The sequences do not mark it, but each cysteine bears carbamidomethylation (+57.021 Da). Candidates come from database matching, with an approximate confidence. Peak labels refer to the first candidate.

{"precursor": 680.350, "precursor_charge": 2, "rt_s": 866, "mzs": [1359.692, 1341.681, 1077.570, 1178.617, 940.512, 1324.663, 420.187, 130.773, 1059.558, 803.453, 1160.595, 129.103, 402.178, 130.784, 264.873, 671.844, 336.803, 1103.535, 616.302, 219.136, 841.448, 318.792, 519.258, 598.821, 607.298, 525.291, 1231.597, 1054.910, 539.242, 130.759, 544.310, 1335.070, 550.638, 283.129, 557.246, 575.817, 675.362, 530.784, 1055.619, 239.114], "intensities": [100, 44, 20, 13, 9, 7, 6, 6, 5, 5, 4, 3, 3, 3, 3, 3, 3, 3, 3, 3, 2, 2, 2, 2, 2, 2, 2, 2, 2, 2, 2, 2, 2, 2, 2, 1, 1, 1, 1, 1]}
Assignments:
283.129	y2
420.187	y3
557.246	y4
841.448	y6
1103.535	y8
1231.597	y9
616.302	y9^2
519.258	b4
675.362	b5
803.453	b6
940.512	b7
1077.570	b8
1178.617	b9
402.178	y3-H2O
539.242	y4-H2O
607.298	y9-H2O^2
1059.558	b8-H2O
1359.692	precursor
Sequences that fit:
1. KQFDRKHHTY 99%
Formula: C61H90N20O16; Monoisotopic mass: 1358.6844 Da; Matched intensity: 65%; Cleavages seen: 8 of 9; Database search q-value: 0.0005; Source protein: Melanoma-associated antigen F1 (MAGEF1, Q9HAY2); Position in protein: 134-143; Organism: Homo sapiens; Observed mass: 1358.685 Da

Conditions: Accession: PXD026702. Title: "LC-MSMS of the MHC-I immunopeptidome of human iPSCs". Organism of origin: Homo sapiens. The workflow contained no protease digestion step. Instrument of acquisition: Q Exactive HF.